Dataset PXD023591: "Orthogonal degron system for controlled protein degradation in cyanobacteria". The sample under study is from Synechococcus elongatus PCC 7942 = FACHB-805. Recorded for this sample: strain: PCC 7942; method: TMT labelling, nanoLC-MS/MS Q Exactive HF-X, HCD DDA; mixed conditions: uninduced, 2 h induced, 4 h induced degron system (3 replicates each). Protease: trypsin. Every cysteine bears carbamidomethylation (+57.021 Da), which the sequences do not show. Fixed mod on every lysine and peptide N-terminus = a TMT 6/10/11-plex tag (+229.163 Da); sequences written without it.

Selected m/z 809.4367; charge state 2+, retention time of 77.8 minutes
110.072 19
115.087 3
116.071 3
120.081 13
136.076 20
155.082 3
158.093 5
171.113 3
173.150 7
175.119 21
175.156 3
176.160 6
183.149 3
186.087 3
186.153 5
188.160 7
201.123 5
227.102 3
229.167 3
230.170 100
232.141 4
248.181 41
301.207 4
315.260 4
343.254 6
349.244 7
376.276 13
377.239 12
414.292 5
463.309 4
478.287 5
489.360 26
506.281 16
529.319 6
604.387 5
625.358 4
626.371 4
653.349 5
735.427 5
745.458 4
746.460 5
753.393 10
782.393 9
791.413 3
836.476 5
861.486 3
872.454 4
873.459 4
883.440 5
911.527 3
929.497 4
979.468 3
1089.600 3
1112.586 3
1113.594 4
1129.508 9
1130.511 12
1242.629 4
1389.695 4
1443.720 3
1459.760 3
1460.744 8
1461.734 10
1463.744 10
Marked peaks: y2 (489.360), y3 (604.387), y4 (735.427), y5 (836.476), y7 (1112.586), b1 (377.239), b2 (506.281), b3 (653.349), b4 (782.393), b5 (883.440), b7 (1129.508), a1 (349.244), a2 (478.287), a3 (625.358), Imm-F (120.081), intact tag (230.170), y7 13C (1113.594), b7 13C (1130.511)
Hits:
- FEFETMDKL	99%
Mods: only the fixed ones | Molecular formula: C69[13C]8H118N12[15N]2O21S | Backbone bonds with an ion: 7 of 8 | From protein: Ribulose bisphosphate carboxylase large chain (cbbL, Q31NB3) | Location: 464-472 | Organism: Synechococcus elongatus | Measured neutral mass: 1616.859 Da